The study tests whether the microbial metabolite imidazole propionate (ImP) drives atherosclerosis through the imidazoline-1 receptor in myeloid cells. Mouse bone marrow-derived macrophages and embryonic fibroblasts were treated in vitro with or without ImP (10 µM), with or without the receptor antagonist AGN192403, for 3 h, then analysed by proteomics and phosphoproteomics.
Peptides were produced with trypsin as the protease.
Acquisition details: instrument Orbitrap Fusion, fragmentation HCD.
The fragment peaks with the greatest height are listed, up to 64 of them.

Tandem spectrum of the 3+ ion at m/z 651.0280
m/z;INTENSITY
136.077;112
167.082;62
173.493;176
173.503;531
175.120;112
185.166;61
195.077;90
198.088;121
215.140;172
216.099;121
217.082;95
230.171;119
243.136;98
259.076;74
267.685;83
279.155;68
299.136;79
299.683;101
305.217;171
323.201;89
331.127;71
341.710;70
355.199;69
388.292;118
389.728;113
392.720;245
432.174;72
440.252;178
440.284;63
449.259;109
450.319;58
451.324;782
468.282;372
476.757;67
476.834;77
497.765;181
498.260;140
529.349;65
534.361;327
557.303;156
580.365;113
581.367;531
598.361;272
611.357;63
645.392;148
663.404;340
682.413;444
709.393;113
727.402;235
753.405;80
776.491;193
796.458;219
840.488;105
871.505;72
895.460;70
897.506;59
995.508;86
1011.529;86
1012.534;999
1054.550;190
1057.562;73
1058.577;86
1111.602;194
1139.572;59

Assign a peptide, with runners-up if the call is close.
[+304.2071]-YITNTDVLEM[+15.9949]K[+304.2071] (very high, 99%)

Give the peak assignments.
451.32 is y1; 598.36 is y2; 299.68 is y2(2+); 727.40 is y3; 840.49 is y4; 468.28 is b1; 581.37 is b2; 682.41 is b3; 796.46 is b4; 897.51 is b5; 1012.53 is b6; 1111.60 is b7; 534.36 is y2-CH4SO; 267.69 is y2-CH4SO(2+); 663.40 is y3-CH4SO; 709.39 is y3-H2O; 355.20 is y3-H2O(2+); 776.49 is y4-CH4SO; 995.51 is b6-NH3; 440.28 is a1; 198.09 is internal TN-H2O; 215.14 is internal IT; 216.10 is internal TN; 217.08 is internal TD; 243.14 is internal LE; 331.13 is internal NTD; 432.17 is internal TNTD; 136.08 is Y immonium; 305.22 is tag ion

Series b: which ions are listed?
b1, b2, b3, b4, b5, b6 and b7.

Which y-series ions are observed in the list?
y1, y2, y3 and y4.

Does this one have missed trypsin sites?
There are none.